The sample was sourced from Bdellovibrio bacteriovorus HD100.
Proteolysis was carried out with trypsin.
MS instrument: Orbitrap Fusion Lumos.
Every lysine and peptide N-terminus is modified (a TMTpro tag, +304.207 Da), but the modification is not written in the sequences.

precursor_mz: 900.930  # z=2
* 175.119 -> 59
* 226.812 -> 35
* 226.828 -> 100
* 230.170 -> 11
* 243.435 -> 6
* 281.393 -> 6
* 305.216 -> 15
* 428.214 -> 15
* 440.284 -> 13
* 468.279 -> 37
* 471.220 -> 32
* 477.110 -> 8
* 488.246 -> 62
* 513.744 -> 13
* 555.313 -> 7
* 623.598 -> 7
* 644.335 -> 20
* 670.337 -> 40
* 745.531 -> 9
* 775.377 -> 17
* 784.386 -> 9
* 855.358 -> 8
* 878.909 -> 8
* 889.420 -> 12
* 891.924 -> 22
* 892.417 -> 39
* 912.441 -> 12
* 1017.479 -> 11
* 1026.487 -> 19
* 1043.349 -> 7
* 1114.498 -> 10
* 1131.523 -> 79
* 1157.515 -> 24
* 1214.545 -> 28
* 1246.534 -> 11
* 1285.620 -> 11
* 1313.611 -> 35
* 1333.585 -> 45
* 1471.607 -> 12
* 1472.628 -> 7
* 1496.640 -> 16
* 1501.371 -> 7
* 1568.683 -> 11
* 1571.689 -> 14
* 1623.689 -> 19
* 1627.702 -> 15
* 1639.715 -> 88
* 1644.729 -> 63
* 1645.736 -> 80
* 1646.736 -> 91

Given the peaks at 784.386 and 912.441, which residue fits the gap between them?
Difference 128.055, in line with glutamine (Q) (residue mass 128.059).

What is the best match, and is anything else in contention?
YSDNQNMGVPTDR (prob. 99%)

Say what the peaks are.
175.119: y1
305.216: cleaved tag
440.284: a1
468.279: b1
471.220: y4-NH3
488.246: y4
555.313: b2
644.335: y6
670.337: b3
775.377: y7
784.386: b4
889.420: y8
891.924: prec-H2O++
892.417: prec-NH3++
912.441: b5
1017.479: y9
1026.487: b6
1114.498: y10-NH3
1131.523: y10
1157.515: b7
1214.545: b8
1285.620: a9
1313.611: b9
1333.585: y12